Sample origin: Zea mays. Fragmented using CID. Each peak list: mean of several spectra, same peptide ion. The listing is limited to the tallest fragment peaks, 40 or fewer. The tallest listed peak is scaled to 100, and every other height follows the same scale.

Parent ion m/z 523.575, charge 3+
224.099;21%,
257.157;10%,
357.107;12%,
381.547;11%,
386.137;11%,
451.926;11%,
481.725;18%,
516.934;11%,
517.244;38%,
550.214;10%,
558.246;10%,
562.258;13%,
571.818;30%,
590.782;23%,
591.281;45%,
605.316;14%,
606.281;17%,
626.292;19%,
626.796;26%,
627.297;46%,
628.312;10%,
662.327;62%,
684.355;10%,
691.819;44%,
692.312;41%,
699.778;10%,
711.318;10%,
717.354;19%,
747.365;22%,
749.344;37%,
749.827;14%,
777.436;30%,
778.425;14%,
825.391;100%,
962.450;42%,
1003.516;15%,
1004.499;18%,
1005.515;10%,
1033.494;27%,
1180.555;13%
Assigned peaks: y(7)++ (481.725) | y(8)++ (517.244) | y(9)++ (590.782) | y(4) (605.316) | y(10)++ (626.292) | y(10)++ 13C (626.796) | y(5) (662.327) | y(11)++ (691.819) | y(11)++ 13C (692.312) | y(12)++ (749.344) | y(6) (825.391) | y(7) (962.450) | y(8) (1033.494) | y(9) (1180.555)
Peptide call: ADMAFAHYGPFWR (firm)
Elemental formula: C75H97N19O17S
Calculated mass: 1567.7031 Da
Residues the ladder does not order: P10-R13